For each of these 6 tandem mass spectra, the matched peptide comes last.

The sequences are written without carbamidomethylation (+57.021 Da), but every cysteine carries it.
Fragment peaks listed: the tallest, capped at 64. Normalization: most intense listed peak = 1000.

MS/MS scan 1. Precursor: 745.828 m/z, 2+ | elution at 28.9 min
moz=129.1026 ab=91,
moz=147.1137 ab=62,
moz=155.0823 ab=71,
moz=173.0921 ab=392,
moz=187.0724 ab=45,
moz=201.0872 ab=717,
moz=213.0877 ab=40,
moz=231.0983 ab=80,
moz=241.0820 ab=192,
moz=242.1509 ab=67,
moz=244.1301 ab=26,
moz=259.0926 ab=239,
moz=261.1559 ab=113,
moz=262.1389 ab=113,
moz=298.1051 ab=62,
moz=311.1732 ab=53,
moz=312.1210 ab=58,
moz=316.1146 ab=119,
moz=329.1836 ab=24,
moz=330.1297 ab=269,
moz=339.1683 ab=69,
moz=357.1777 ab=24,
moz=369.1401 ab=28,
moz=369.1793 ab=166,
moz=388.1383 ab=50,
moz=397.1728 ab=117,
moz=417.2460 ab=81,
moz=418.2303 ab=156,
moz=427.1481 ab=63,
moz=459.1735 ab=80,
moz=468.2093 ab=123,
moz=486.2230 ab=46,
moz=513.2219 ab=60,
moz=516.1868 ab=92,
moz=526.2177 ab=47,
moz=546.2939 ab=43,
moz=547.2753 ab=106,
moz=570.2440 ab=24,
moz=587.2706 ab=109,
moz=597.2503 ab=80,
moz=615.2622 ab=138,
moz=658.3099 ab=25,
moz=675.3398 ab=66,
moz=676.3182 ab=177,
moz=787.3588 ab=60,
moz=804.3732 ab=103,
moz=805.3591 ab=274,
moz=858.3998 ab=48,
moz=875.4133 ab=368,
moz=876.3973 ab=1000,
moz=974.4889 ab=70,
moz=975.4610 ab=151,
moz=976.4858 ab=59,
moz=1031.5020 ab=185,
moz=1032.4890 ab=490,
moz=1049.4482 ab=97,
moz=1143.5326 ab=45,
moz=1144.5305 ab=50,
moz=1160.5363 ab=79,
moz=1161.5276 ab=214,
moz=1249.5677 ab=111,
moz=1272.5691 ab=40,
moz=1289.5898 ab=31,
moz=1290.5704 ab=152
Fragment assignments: 147.1137 = y1, 262.1389 = y2, 418.2303 = y4, 547.2753 = y5, 676.3182 = y6, 805.3591 = y7, 876.3973 = y8, 975.4610 = y9, 1032.4890 = y10, 1161.5276 = y11, 1290.5704 = y12, 201.0872 = b2, 330.1297 = b3, 459.1735 = b4, 615.2622 = b6, 129.1026 = y1-H2O, 244.1301 = y2-H2O, 658.3099 = y6-H2O, 1272.5691 = y12-H2O, 312.1210 = b3-H2O, 597.2503 = b6-H2O, 173.0921 = a2, 587.2706 = a6, 187.0724 = internal-EG, 231.0983 = internal-EE-CO, 241.0820 = internal-EE-H2O, 259.0926 = internal-EE, 298.1051 = internal-EEG-H2O, 316.1146 = internal-EEG, 357.1777 = internal-EGVA, 388.1383 = internal-EEE
Leading candidate: AEEEGVAEEEGVN[Deamidated]K
Conf.: firm, 99%
Not ruled out: n/a
Formula: C60H95N15O29 | Monoisotopic mass: 1489.6420 Da

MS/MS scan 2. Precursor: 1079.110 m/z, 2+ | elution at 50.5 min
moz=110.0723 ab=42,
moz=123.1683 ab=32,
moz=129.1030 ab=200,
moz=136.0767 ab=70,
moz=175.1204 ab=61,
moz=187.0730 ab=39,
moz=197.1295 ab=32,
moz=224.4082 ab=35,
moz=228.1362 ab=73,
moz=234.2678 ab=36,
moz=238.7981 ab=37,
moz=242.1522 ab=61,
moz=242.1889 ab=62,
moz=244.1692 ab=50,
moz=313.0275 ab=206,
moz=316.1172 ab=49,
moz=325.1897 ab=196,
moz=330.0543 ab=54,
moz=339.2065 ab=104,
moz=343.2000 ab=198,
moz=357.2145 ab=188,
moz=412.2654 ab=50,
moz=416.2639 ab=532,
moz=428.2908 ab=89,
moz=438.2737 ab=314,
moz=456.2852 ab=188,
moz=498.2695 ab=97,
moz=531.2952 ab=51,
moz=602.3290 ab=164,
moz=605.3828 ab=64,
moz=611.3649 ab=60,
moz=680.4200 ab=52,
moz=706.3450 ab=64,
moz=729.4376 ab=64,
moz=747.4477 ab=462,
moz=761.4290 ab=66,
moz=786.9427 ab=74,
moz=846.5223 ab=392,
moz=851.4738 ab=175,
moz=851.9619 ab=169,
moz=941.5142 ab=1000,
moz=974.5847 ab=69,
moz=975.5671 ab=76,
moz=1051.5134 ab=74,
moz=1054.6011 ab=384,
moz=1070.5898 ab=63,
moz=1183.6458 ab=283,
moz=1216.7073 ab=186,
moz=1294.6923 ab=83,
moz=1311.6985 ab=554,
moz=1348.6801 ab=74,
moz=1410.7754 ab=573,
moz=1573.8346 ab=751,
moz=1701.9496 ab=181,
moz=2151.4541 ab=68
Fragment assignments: 175.1204 = y1, 416.2639 = y4, 531.2952 = y5, 602.3290 = y6, 941.5142 = y9, 1054.6011 = y10, 1183.6458 = y11, 1311.6985 = y12, 1410.7754 = y13, 1573.8346 = y14, 1701.9496 = y15, 851.4738 = y15 2+, 242.1522 = b3, 343.2000 = b4, 456.2852 = b5, 747.4477 = b7, 846.5223 = b8, 974.5847 = b9, 1216.7073 = b11, 1294.6923 = y12-NH3, 325.1897 = b4-H2O, 438.2737 = b5-H2O, 729.4376 = b7-H2O, 428.2908 = a5, 1070.5898 = parent-NH3 2+, 187.0730 = internal-AD, 228.1362 = internal-VQ, 242.1889 = internal-LK, 316.1172 = internal-EAD, 136.0767 = Y immonium
Leading candidate: AAVTLKYVQELPLEADGALR
Conf.: firm, 99%
Not ruled out: n/a
Formula: C97H161N25O30 | Monoisotopic mass: 2156.1841 Da

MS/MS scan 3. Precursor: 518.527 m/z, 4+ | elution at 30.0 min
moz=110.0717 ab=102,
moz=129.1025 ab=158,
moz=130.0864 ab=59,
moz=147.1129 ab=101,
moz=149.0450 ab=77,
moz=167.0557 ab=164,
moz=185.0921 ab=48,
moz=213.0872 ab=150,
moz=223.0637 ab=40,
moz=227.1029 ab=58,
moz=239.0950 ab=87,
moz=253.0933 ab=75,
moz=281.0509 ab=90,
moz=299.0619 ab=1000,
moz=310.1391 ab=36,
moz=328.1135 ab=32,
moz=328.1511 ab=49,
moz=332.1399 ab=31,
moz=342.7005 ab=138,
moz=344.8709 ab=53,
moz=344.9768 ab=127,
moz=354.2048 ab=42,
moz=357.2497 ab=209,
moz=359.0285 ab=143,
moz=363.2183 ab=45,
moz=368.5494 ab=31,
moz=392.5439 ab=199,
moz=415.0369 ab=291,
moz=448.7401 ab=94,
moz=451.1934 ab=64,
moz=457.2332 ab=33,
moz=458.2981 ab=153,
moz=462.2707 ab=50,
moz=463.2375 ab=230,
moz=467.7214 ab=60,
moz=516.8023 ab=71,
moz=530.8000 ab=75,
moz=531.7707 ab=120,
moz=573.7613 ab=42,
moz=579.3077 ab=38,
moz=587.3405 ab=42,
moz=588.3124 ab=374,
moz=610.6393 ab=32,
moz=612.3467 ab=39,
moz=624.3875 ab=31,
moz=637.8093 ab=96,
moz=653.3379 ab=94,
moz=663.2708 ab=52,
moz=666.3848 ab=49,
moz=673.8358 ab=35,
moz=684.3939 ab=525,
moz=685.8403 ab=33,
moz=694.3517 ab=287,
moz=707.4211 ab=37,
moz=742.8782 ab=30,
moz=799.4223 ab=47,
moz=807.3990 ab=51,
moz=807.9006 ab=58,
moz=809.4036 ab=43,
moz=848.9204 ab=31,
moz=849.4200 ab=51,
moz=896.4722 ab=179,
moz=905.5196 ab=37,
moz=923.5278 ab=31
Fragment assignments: 147.1129 = y1, 357.2497 = y3, 458.2981 = y4, 587.3405 = y5, 684.3939 = y6, 342.7005 = y6 2+, 799.4223 = y7, 896.4722 = y8, 448.7401 = y8 2+, 673.8358 = y12 2+, 610.6393 = y16 3+, 653.3379 = y17 3+, 624.3875 = b5, 363.2183 = b6 2+, 923.5278 = b8, 462.2707 = b8 2+, 530.8000 = b9 2+, 354.2048 = b9 3+, 588.3124 = b10 2+, 392.5439 = b10 3+, 694.3517 = b12 2+, 463.2375 = b12 3+, 742.8782 = b13 2+, 807.3990 = b14 2+, 129.1025 = y1-H2O, 130.0864 = y1-NH3, 666.3848 = y6-H2O, 707.4211 = b6-H2O, 905.5196 = b8-H2O, 579.3077 = b10-H2O 2+, 685.8403 = b12-NH3 2+, 848.9204 = b15-H2O 2+, 185.0921 = internal-DP-CO, 213.0872 = internal-DP, 227.1029 = internal-PE, 253.0933 = internal-HD, 310.1391 = internal-PDP, 328.1135 = internal-DPD, 328.1511 = internal-PET, 451.1934 = internal-PTHD, 663.2708 = internal-PTHDPD, 110.0717 = H immonium, 807.9006 = b14 2+ M+1, 849.4200 = b15-H2O 2+ M+1
Leading candidate: LKRPETPTHDPDPETPLK
Conf.: firm, 99%
Not ruled out: n/a
Formula: C91H147N25O30 | Monoisotopic mass: 2070.0746 Da

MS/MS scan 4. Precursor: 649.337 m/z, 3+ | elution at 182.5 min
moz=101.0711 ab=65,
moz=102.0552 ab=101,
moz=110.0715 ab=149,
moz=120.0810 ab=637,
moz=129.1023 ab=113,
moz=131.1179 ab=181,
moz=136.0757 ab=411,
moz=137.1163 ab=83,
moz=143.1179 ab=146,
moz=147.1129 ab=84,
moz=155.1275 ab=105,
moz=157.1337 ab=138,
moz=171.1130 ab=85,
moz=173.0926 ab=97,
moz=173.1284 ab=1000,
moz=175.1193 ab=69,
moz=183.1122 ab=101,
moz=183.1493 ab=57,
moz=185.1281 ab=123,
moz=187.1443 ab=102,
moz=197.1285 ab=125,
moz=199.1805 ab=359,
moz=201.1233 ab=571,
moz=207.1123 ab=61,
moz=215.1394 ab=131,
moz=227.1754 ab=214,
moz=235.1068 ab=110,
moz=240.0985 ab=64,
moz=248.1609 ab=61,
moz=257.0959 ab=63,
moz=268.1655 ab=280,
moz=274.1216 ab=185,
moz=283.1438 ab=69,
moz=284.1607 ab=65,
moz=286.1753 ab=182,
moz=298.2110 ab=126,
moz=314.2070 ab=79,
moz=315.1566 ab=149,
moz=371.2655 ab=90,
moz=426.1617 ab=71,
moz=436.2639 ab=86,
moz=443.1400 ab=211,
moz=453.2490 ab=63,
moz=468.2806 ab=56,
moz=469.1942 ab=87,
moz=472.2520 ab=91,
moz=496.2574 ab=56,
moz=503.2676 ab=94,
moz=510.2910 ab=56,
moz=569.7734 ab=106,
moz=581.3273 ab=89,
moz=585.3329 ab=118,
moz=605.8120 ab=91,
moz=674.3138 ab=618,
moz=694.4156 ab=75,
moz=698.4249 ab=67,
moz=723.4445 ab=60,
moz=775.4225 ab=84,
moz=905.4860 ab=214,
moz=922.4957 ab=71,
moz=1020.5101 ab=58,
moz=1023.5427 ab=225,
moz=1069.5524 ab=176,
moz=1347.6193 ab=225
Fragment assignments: 147.1129 = y1, 248.1609 = y2, 905.4860 = y7, 453.2490 = y7 2+, 1020.5101 = y8, 1347.6193 = y11, 674.3138 = y11 2+, 201.1233 = b2, 314.2070 = b3, 129.1023 = y1-H2O, 183.1122 = b2-H2O, 468.2806 = b5-H2O, 173.1284 = a2, 157.1337 = internal-AI-CO, 173.0926 = internal-TA, 185.1281 = internal-AI, 187.1443 = internal-LT-CO, 197.1285 = internal-LT-H2O, 199.1805 = internal-IL-CO, 215.1394 = internal-LT, 227.1754 = internal-IL, 268.1655 = internal-LTA-H2O, 286.1753 = internal-LTA, 443.1400 = internal-PN[Deamidated]DD, 110.0715 = H immonium, 120.0810 = F immonium, 136.0757 = Y immonium
Leading candidate: SILTAIPN[Deamidated]DDPYFHITK
Conf.: good, 90%
Not ruled out: n/a
Formula: C90H136N20O28 | Monoisotopic mass: 1944.9833 Da

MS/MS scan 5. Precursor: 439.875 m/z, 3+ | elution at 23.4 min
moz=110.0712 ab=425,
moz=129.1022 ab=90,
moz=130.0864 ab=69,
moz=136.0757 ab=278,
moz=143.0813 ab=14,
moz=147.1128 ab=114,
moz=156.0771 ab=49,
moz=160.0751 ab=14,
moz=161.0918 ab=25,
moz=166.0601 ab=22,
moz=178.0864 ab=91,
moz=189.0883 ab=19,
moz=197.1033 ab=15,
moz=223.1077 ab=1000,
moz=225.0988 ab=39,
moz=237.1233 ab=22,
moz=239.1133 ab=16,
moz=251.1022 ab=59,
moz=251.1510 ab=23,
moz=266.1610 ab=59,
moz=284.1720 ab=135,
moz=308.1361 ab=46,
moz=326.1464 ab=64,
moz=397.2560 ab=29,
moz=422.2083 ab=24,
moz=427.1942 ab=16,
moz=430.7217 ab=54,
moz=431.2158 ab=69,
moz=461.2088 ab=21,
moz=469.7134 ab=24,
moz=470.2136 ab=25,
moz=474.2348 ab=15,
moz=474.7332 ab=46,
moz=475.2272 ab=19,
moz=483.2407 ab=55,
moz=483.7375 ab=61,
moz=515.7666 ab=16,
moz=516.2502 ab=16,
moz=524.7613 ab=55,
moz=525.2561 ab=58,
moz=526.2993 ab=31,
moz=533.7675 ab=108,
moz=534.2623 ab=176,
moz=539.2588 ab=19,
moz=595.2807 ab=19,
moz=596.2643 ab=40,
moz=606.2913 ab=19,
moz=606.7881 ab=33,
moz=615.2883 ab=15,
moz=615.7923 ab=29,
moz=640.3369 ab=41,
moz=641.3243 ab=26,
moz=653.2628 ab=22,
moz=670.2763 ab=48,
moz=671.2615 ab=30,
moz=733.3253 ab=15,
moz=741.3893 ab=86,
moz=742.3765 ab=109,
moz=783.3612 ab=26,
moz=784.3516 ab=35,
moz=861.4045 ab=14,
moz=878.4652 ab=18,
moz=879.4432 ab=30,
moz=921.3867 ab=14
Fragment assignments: 147.1128 = y1, 284.1720 = y2, 397.2560 = y3, 526.2993 = y4, 641.3243 = y5, 742.3765 = y6, 879.4432 = y7, 483.7375 = y8 2+, 534.2623 = y9 2+, 615.7923 = y10 2+, 251.1022 = b2, 129.1022 = y1-H2O, 130.0864 = y1-NH3, 266.1610 = y2-H2O, 431.2158 = y7-H2O 2+, 474.7332 = y8-H2O 2+, 475.2272 = y8-NH3 2+, 525.2561 = y9-H2O 2+, 606.7881 = y10-H2O 2+, 223.1077 = a2, 161.0918 = internal-TS-CO, 189.0883 = internal-TS, 197.1033 = internal-SH-CO, 225.0988 = internal-SH, 239.1133 = internal-HT, 251.1510 = internal-IH, 308.1361 = internal-TSH-H2O, 326.1464 = internal-TSH, 427.1942 = internal-TSHT, 110.0712 = H immonium, 136.0757 = Y immonium
Leading candidate: SYTSHTN[Deamidated]EIHK
Conf.: firm, 99%
Not ruled out: n/a
Formula: C56H84N16O21 | Monoisotopic mass: 1316.5997 Da

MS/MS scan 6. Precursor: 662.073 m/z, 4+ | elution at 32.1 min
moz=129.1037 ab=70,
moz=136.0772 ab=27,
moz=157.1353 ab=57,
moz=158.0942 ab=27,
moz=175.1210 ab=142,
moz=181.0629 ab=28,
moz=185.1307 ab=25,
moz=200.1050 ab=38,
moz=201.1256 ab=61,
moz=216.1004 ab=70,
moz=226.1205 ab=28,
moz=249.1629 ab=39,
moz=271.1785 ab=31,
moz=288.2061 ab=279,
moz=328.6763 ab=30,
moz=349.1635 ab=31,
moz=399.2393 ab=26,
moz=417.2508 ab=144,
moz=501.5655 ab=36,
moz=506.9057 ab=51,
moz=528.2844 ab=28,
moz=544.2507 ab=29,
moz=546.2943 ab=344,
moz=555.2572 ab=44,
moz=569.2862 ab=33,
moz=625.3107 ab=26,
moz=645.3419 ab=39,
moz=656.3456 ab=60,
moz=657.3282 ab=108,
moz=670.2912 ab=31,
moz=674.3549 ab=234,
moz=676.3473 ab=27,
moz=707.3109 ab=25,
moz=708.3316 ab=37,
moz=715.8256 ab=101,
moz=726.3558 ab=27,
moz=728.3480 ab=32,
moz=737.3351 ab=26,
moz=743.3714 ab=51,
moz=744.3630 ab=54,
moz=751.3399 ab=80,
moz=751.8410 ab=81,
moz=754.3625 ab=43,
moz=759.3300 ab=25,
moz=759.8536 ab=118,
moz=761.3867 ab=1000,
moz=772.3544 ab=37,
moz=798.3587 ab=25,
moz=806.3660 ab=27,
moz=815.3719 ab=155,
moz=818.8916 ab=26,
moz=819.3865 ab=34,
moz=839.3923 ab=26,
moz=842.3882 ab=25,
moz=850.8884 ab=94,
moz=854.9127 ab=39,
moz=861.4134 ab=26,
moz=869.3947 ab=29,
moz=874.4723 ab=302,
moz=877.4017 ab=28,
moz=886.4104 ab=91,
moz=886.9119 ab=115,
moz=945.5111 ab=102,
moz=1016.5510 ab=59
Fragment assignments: 175.1210 = y1, 288.2061 = y2, 417.2508 = y3, 546.2943 = y4, 674.3549 = y5, 761.3867 = y6, 874.4723 = y7, 945.5111 = y8, 1016.5510 = y9, 715.8256 = b12 2+, 751.3399 = b13 2+, 815.3719 = b14 2+, 850.8884 = b15 2+, 886.4104 = b16 2+, 158.0942 = y1-NH3, 271.1785 = y2-NH3, 399.2393 = y3-H2O, 528.2844 = y4-H2O, 656.3456 = y5-H2O, 657.3282 = y5-NH3, 328.6763 = y5-H2O 2+, 743.3714 = y6-H2O, 744.3630 = y6-NH3, 707.3109 = b12-NH3 2+, 806.3660 = b14-H2O 2+, 877.4017 = b16-H2O 2+, 201.1256 = a2, 157.1353 = internal-AI-CO, 185.1307 = internal-AI, 200.1050 = internal-AQ, 216.1004 = internal-SQ, 751.8410 = b13 2+ M+1, 886.9119 = b16 2+ M+1
Leading candidate: LDKM[Oxidation]EQDERGPDAQAAISQEELR
Conf.: firm, 99%
Not ruled out: n/a
Formula: C107H177N33O43S | Monoisotopic mass: 2644.2399 Da

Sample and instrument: Sampled organism(s): Homo sapiens. The peptides come from proteins digested with trypsin. Peptides were fragmented with HCD.